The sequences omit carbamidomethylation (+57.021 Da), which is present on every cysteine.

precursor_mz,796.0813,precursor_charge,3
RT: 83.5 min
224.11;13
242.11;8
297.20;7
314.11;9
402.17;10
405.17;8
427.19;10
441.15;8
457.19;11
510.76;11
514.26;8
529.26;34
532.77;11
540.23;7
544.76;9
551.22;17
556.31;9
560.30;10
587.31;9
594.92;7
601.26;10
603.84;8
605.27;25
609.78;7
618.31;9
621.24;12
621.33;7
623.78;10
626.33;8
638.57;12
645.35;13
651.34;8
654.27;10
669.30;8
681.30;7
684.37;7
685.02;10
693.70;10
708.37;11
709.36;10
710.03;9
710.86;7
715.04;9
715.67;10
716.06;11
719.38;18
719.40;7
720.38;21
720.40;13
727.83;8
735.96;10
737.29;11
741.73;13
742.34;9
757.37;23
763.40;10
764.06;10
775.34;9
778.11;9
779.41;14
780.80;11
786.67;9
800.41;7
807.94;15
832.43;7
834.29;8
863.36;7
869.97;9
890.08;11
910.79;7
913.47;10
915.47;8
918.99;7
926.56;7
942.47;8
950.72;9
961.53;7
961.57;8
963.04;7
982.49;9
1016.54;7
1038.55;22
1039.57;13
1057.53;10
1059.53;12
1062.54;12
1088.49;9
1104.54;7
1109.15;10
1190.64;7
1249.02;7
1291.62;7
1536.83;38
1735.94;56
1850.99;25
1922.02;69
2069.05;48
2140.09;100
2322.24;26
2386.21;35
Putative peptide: VFAM(+15.99)ANSLVAVQIQHICEAIR (prob. 0.90)
Molecular formula: C104H172N30O30S2; Calculated monoisotopic mass: 2385.2297 Da; Bonds covered: 7 of 20; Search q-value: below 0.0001; Residues whose order the peaks leave open: V1-F2, N6-L8, A10-I16, C17-R21
Identified fragments:
710.86 → y12-NH3++
719.38 → y12++
869.97 → b16++
1536.83 → y13
1850.99 → y16
1922.02 → y17
2069.05 → y18
2140.09 → y19

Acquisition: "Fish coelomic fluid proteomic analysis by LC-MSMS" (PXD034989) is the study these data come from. The digesting enzyme was trypsin. The spectra were recorded on timsTOF Pro.